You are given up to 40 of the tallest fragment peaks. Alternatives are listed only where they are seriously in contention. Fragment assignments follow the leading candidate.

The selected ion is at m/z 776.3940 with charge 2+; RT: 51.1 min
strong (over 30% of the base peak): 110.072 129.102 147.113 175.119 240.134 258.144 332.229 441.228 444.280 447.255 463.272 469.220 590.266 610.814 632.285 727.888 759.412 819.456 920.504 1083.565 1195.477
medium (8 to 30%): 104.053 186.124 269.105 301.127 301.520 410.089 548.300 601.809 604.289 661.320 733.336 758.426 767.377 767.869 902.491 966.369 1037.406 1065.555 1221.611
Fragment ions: 147.113: y1, 332.229: y3, 447.255: y4, 548.300: y5, 819.456: y8, 920.504: y9, 1083.565: y10, 610.814: y11(2+), 469.220: b4, 632.285: b5, 733.336: b6, 129.102: y1-H2O, 902.491: y9-H2O, 1065.555: y10-H2O, 601.809: y11-H2O(2+), 441.228: a4, 604.289: a5, 186.124: int GK, 269.105: int MH, 301.127: int HY, 104.053: imm(M), 110.072: imm(H)
Peptide: LSMHYTGTLTN[Deamidated]GKK
Chance of being right: 99%
Mass error: -1.8 ppm
Intensity explained: 59%
Cleavages seen: 8 of 13
Order not fixed by the main ion series: L1-M3, G7-L9, G12-K13

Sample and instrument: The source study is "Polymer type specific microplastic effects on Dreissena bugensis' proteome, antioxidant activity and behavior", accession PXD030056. The analysed material came from Dreissena rostriformis bugensis. The peptides result from digestion with trypsin. The instrument in this experiment was Q Exactive HF-X.